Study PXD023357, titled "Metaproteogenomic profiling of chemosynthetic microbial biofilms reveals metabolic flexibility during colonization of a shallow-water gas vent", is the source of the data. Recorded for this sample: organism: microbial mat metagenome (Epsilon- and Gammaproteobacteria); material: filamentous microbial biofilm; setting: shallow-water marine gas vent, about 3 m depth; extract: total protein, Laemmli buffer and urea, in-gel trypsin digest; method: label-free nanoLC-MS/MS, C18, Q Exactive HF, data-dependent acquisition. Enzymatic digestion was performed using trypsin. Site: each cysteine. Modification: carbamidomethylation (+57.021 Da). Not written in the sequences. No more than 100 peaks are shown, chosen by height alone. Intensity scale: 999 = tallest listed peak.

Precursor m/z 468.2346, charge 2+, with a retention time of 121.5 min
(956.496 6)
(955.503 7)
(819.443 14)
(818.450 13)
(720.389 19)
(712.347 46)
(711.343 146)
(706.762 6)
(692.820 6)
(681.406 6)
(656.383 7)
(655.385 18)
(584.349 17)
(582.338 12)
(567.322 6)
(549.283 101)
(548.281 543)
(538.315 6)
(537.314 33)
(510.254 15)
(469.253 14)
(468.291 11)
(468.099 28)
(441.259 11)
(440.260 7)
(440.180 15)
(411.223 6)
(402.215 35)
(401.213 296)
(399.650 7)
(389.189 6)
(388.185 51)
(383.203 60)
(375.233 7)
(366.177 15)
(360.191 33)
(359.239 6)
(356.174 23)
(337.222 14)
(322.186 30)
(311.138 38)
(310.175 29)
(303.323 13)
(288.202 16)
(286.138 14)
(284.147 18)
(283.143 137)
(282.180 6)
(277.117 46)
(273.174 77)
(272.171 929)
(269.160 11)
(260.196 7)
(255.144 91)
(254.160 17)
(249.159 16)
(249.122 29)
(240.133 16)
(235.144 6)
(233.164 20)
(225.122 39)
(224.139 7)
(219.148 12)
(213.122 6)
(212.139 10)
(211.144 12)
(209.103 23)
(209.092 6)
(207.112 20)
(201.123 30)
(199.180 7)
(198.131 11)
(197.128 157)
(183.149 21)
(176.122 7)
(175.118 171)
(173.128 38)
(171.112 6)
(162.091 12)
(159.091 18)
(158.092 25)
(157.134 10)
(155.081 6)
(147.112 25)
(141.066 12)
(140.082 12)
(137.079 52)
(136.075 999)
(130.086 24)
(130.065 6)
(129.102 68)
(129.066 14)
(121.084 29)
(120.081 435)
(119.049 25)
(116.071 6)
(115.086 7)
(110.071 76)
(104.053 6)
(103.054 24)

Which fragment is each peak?
m/z 175.118: y1
m/z 272.171: y2
m/z 401.213: y3
m/z 548.281: y4
m/z 711.343: y5
m/z 356.174: y5²⁺
m/z 225.122: b2
m/z 388.185: b3
m/z 158.092: y1-NH3
m/z 254.160: y2-H2O
m/z 255.144: y2-NH3
m/z 383.203: y3-H2O
m/z 207.112: b2-H2O
m/z 197.128: a2
m/z 360.191: a3
m/z 249.122: int. FE-CO
m/z 277.117: int. FE
m/z 283.143: int. YF-CO
m/z 311.138: int. YF
m/z 440.180: int. YFE
m/z 120.081: imm(F)
m/z 136.075: imm(Y)
m/z 121.084: imm(F)+i
m/z 137.079: imm(Y)+i
m/z 176.122: y1+i
m/z 198.131: a2+i
m/z 273.174: y2+i
m/z 284.147: int. YF-CO+i
m/z 389.189: b3+i
m/z 402.215: y3+i
m/z 549.283: y4+i
m/z 712.347: y5+i

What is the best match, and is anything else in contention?
(-17.03)-QLYFEPR
Conf.: strong

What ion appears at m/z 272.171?
Ion: y2. m/z: 272.171. Corresponds to the last 2 residues (PR), charge 1+.

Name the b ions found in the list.
b2 and b3.